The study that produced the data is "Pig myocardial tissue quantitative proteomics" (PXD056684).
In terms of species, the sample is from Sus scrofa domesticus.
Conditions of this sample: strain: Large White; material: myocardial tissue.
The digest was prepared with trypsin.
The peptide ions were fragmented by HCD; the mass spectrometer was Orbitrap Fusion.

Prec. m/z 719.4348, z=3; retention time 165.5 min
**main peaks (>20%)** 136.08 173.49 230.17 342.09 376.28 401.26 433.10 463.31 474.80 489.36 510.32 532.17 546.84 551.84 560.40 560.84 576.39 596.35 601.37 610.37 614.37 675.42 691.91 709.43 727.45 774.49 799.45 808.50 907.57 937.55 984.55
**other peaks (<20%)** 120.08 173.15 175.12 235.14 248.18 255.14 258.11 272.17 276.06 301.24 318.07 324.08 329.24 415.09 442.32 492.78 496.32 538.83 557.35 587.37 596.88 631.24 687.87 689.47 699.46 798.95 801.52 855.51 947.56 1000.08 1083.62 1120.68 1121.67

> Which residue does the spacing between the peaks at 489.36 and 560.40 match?
Gap 71.04: alanine (A), residue mass 71.04.

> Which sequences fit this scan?
* (+229.16)-VK(+229.16)DFATVYVDAIK(+229.16) (confidence 0.99)

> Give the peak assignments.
[(376.28, "y(1)"), (489.36, "y(2)"), (560.40, "y(3)"), (675.42, "y(4)"), (774.49, "y(5)"), (937.55, "y(6)"), (329.24, "b(1)"), (801.52, "b(3)"), (401.26, "b(3)++"), (474.80, "b(4)++"), (510.32, "b(5)++"), (1120.68, "b(6)"), (560.84, "b(6)++"), (610.37, "b(7)++"), (691.91, "b(8)++"), (798.95, "b(10)++"), (551.84, "b(6)-H2O++"), (601.37, "b(7)-H2O++"), (301.24, "a(1)"), (120.08, "imm F"), (136.08, "imm Y"), (230.17, "tag ion"), (799.45, "b(10)++ isotope")]